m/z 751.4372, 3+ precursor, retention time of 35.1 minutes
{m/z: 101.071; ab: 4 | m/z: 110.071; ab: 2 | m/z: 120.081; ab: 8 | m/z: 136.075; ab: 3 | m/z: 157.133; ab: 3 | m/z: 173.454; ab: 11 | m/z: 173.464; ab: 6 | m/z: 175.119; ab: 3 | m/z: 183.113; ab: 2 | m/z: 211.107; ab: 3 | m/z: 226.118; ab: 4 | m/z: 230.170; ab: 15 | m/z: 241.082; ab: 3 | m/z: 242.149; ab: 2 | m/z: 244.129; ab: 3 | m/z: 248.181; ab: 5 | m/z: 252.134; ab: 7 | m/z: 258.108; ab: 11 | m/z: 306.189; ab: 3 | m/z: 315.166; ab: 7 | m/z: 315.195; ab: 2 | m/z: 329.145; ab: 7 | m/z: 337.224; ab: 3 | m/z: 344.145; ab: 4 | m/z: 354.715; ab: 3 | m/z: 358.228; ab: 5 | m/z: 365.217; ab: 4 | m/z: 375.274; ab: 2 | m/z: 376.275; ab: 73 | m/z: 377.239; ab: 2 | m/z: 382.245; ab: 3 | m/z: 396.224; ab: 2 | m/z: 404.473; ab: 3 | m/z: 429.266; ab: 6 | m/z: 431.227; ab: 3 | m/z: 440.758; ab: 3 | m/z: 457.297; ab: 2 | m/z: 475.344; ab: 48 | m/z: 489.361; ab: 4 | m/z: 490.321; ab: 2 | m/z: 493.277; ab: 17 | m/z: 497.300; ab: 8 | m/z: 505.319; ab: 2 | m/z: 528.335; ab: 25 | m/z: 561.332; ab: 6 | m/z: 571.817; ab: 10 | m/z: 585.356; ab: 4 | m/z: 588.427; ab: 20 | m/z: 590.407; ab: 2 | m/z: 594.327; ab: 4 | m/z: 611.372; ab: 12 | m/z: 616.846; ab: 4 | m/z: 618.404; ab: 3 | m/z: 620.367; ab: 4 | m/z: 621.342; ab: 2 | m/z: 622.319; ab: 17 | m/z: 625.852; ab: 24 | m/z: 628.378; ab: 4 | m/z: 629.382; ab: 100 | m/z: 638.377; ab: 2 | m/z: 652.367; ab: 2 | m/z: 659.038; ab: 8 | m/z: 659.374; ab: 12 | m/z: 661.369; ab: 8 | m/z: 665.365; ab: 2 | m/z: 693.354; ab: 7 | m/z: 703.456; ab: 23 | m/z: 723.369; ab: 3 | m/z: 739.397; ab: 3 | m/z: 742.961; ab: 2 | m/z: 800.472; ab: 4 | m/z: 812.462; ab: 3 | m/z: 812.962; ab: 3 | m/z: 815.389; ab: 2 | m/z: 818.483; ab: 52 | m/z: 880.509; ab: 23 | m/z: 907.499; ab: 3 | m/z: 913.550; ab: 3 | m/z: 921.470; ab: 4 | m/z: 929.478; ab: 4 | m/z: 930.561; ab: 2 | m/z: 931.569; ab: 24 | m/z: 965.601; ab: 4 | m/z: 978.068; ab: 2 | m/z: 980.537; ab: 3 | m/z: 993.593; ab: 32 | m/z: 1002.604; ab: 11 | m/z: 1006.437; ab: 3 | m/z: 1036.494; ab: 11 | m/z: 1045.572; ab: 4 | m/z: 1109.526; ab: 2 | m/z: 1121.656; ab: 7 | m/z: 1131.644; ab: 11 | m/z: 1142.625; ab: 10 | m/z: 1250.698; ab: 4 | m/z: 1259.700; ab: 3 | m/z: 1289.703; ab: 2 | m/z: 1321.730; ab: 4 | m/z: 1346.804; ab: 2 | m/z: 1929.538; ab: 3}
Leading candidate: [+229.1629]-QAVTPPGLQEAIN[+0.9840]DLVK[+229.1629] 0.99
Modified residues: a TMT 6/10/11-plex tag on the N-terminus, deamidation on N13 and a TMT 6/10/11-plex tag on K17; Calculated mass: 2251.2829 Da; Precursor mass error: +3.0 ppm; Explained intensity: 67%; Bonds covered: 14 of 16; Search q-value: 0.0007; Protein match: Phosphoacetylglucosamine mutase (PGM3, O95394); Location: 470-486; Neutral mass: 2251.290 Da; Stretches of unproven order: P5-G7
Interpreted peaks: b4 at 629.382, y1 at 376.275, y5 at 818.483, y2 at 475.344, b8 at 993.593, b3 at 528.335, y6 at 931.569, b7 at 880.509, y4 at 703.456, y3 at 588.427, internal-PPGLQ at 493.277, internal-PPGLQE at 622.319, tag ion at 230.170, b4-H2O at 611.372, y7 at 1002.604, internal-QE at 258.108, y8 at 1131.644, b9 at 1121.656, internal-QEA at 329.145, internal-PPG at 252.134, b2 at 429.266, b1 at 358.228, b10 at 1250.698, internal-IN[+0.9840]D at 344.145, b11 at 1321.730, a8 at 965.601, internal-PPGL at 365.217, Imm-Q at 101.071, y5-H2O at 800.472, y13++ isotope at 812.962, y9 at 1259.700, y13++ at 812.462, y6-H2O at 913.550, internal-PGLQ at 396.224, internal-LQ at 242.149

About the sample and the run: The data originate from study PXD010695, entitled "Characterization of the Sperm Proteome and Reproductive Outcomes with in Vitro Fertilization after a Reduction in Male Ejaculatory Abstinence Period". Taxon: Homo sapiens. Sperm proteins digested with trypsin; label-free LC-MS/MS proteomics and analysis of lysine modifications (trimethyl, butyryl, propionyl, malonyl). The sample: material: sperm from semen; clinical group: normal. The peptides come from proteins digested with trypsin. Fragmentation was carried out by HCD, with Orbitrap Fusion as the instrument.